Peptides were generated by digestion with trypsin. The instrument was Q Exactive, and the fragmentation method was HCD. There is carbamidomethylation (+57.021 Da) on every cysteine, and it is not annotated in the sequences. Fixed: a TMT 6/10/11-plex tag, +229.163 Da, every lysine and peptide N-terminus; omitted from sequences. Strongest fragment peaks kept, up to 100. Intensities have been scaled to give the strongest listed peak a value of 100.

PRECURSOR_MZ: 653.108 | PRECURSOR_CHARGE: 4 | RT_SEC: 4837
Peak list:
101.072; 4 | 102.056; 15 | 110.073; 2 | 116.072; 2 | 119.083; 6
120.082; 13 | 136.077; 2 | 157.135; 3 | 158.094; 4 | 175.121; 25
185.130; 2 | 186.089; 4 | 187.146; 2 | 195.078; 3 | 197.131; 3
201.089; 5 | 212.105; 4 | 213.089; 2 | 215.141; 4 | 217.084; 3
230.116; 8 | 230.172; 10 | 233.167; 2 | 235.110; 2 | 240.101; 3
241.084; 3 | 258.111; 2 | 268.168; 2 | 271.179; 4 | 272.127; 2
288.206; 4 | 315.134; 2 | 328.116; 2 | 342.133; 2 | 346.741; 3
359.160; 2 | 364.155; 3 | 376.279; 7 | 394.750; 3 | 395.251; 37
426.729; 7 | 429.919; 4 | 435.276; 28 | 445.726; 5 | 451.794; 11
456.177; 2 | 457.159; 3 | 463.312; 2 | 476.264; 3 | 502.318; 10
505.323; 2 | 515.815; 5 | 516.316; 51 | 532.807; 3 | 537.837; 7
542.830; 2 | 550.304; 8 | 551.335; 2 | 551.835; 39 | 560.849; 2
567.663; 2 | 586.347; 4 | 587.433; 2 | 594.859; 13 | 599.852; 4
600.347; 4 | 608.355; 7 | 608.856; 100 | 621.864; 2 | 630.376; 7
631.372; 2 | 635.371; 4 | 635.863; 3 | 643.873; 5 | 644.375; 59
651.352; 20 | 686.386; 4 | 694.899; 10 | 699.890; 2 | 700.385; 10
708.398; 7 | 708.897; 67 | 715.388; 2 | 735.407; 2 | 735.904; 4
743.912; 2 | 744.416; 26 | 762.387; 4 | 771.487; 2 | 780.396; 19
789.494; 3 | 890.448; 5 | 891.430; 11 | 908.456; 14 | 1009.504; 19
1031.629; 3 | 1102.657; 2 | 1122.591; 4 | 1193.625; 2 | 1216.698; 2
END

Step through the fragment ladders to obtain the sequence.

At charge 4+, a precursor m/z of 653.108 gives a neutral mass of 2608.403 Da.

Reading from the C-terminal end, the y series starts at water plus a proton (19.018):
y1 175.121: +156.103 = R
y2 288.206: +113.085 = L/I
y3 435.276: +147.070 = F
y4 550.304: +115.028 = D
y5 651.352: +101.048 = T
y6 780.396: +129.044 = E
y7 908.456: +128.060 = Q
y8 1009.504: +101.048 = T
y9 1122.591: +113.087 = L/I
y10 1193.625: +71.034 = A
MH+ - last y ion: 1415.79 = a gap of unknown composition

Stepping through the b ions from the N-terminus, beginning from a proton (1.007):
b1 587.433: +586.426 = K(+229.16) with the terminal +229.16
b3 789.494: +202.061 = a gap that fits A + M, or D + S (order open)
b5 1031.629: +242.135 = a gap that fits E + L/I (order open)
b6 1102.657: +71.028 = A
b7 1216.698: +114.041 = N

From b 1216.698, y 1193.625 and the neutral mass: 200.09 = a gap that fits A + E (order open)

That gives K[gap 202.061][gap 242.135]AN[gap 200.09]ALTQETDFLR; these steps do not settle the rest. L = Leu or Ile.

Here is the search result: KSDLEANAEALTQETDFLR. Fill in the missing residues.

The gap of 202.061 is SD, calculated 202.059.
The gap of 242.135 is LE, calculated 242.127.
The gap of 200.09 is AE, calculated 200.080.
Its calculated mass is 2608.375 Da, and the precursor gives 2608.403.

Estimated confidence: 99%
Marked peaks: 101.072 = Imm-Q, 102.056 = Imm-E, 120.082 = Imm-F, 157.135 = int AL-28, 158.094 = y_1-17, 175.121 = y_1, 185.130 = int AL, 186.089 = int AN, 187.146 = int LT-28, 197.131 = int LT-18, 201.089 = int EA, 212.105 = int TQ-18, 215.141 = int LT, 217.084 = int TD, 230.116 = int TQ, 230.172 = tag ion, 240.101 = int QE-18, 258.111 = int QE, 271.179 = y_2-17, 272.127 = int AEA, 288.206 = y_2, 315.134 = int EAN, 359.160 = int TQE, 364.155 = int TDF, 395.251 = b_3^2, 435.276 = y_3, 445.726 = y_7-18^2, 451.794 = b_4^2, 516.316 = b_5^2, 542.830 = b_6-18^2, 550.304 = y_4, 551.835 = b_6^2, 587.433 = b_1, 599.852 = b_7-18^2, 600.347 = b_7-17^2, 608.856 = b_7^2, 635.371 = b_8-18^2, 635.863 = b_8-17^2, 644.375 = b_8^2, 651.352 = y_5, 699.890 = b_9-18^2, 700.385 = b_9-17^2, 708.897 = b_9^2, 735.407 = b_10-18^2, 735.904 = b_10-17^2, 744.416 = b_10^2, 762.387 = y_6-18, 771.487 = b_3-18, 780.396 = y_6, 789.494 = b_3, 890.448 = y_7-18, 891.430 = y_7-17, 908.456 = y_7, 1009.504 = y_8, 1031.629 = b_5, 1102.657 = b_6, 1122.591 = y_9, 1193.625 = y_10, 1216.698 = b_7